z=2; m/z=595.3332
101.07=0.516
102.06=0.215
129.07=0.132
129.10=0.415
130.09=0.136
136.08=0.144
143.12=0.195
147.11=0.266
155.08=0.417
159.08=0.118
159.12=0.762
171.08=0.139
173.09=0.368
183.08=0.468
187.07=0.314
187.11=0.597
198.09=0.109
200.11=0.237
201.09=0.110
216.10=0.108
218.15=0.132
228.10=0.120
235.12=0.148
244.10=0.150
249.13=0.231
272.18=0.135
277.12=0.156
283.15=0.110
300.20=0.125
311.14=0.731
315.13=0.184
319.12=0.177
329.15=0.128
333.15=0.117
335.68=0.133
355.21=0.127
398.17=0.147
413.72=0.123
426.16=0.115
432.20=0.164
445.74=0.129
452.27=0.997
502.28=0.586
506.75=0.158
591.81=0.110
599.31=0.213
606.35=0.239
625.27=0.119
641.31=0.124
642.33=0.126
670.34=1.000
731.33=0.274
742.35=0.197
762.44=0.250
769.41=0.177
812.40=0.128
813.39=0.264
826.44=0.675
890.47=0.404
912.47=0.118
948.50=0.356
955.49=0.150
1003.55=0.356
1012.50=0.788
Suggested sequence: SVLSDKVANEK, probability 0.90
PTMs: none | Formula: C50H88N14O19 | Theoretical neutral mass: 1188.6350 Da | Precursor mass error: +14.1 ppm | Explained intensity: 23% | Taxon: Brochothrix thermosphacta
Identified fragments:
101.07=0.516 [unassigned]
102.06=0.215 [imm. E]
129.07=0.132 [unassigned]
129.10=0.415 [y1-H2O]
130.09=0.136 [y1-NH3]
136.08=0.144 [unassigned]
143.12=0.195 [unassigned]
147.11=0.266 [y1]
155.08=0.417 [unassigned]
159.08=0.118 [unassigned]
159.12=0.762 [a2]
171.08=0.139 [unassigned]
173.09=0.368 [unassigned]
183.08=0.468 [unassigned]
187.07=0.314 [unassigned]
187.11=0.597 [b2]
198.09=0.109 [unassigned]
200.11=0.237 [unassigned]
201.09=0.110 [unassigned]
216.10=0.108 [unassigned]
218.15=0.132 [unassigned]
228.10=0.120 [unassigned]
235.12=0.148 [unassigned]
244.10=0.150 [unassigned]
249.13=0.231 [unassigned]
272.18=0.135 [unassigned]
277.12=0.156 [unassigned]
283.15=0.110 [unassigned]
300.20=0.125 [b3]
311.14=0.731 [unassigned]
315.13=0.184 [unassigned]
319.12=0.177 [unassigned]
329.15=0.128 [unassigned]
333.15=0.117 [unassigned]
335.68=0.133 [unassigned]
355.21=0.127 [unassigned]
398.17=0.147 [unassigned]
413.72=0.123 [unassigned]
426.16=0.115 [unassigned]
432.20=0.164 [unassigned]
445.74=0.129 [y8(2+)]
452.27=0.997 [unassigned]
502.28=0.586 [y9(2+)]
506.75=0.158 [unassigned]
591.81=0.110 [unassigned]
599.31=0.213 [unassigned]
606.35=0.239 [unassigned]
625.27=0.119 [unassigned]
641.31=0.124 [unassigned]
642.33=0.126 [unassigned]
670.34=1.000 [unassigned]
731.33=0.274 [unassigned]
742.35=0.197 [unassigned]
762.44=0.250 [unassigned]
769.41=0.177 [unassigned]
812.40=0.128 [unassigned]
813.39=0.264 [unassigned]
826.44=0.675 [unassigned]
890.47=0.404 [y8]
912.47=0.118 [unassigned]
948.50=0.356 [unassigned]
955.49=0.150 [unassigned]
1003.55=0.356 [y9]
1012.50=0.788 [unassigned]
Apparently also in the isolation window: EAQSSTGIGEGVAM[Oxidation]PHAK, charge 3, m/z 595.96; its peaks: b2 at 201.09; y2 at 218.15; b3 at 329.15; y3 at 355.21; y4 at 452.27; y5 at 599.31; y6 at 670.34; y7 at 769.41; y8 at 826.44; y10 at 1012.50

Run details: Recorded for this sample: material: bacterial cells; medium: meat simulation medium; time: exponential growth phase. Proteins were proteolysed with trypsin. Which instrument and fragmentation? Q Exactive HF-X and HCD.